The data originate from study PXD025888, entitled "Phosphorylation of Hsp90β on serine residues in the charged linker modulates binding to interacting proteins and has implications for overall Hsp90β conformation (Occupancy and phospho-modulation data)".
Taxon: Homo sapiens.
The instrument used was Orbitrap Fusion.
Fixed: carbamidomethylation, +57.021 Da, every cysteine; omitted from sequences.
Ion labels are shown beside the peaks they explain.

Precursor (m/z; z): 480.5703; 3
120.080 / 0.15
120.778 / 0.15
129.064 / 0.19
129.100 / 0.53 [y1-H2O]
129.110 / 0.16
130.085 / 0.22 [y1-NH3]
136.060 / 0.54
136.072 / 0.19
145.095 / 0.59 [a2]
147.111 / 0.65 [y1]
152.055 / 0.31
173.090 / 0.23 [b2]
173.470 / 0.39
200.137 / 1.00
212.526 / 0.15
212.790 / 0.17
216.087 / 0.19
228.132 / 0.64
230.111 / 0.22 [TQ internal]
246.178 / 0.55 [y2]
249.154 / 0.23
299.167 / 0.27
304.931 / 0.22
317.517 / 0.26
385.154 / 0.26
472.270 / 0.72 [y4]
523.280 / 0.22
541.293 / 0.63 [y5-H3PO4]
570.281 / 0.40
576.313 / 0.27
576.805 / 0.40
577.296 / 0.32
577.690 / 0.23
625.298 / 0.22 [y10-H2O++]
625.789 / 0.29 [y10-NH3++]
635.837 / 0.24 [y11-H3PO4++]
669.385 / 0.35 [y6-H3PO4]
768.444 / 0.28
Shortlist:
#1 ATQCLVKS[+79.9663]PEVK - 99%
Molecular formula: C58H103N16O22PS
Mass error: -0.0 ppm
Share of listed intensity explained: 42%
Backbone bonds with an ion: 4 of 11
Protein's organism: Homo sapiens
Precursor neutral mass: 1438.689 Da
Order not shown by the fragments: A1-T2, Q3-S8, P9-E10